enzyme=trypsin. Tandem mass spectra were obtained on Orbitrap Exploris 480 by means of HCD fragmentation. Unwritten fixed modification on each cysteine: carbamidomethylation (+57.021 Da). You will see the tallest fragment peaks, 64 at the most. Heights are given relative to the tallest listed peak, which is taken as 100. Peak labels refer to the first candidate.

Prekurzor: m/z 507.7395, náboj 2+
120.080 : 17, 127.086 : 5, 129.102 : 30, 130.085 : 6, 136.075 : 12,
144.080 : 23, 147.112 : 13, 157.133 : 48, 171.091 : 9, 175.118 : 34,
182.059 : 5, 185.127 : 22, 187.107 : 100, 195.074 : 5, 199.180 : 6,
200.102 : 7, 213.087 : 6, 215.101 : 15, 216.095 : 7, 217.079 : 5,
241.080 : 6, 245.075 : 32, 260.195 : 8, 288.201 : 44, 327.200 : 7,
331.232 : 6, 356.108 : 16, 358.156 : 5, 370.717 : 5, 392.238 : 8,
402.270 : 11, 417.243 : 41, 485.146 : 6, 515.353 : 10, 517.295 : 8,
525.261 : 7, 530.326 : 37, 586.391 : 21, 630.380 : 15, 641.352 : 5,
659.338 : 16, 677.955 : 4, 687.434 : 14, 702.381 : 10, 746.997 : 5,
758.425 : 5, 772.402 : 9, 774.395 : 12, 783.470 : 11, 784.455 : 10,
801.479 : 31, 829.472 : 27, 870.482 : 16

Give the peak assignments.
175.118 y1 +R
288.201 y2 +I
417.243 y3 +E
530.326 y4 +L
774.395 y6 +DE
241.080 b2 +[Gln->pyro-Glu]-QE
356.108 b3 +D
485.146 b4 +E
641.352 y5-H2O
213.087 a2
358.156 int(DEL)

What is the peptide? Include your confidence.
[Gln->pyro-Glu]-QEDELEIR - very high

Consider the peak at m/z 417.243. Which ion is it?
The identity of the m/z 417.243 peak is y3: the last 3 residues (EIR), charge 1+.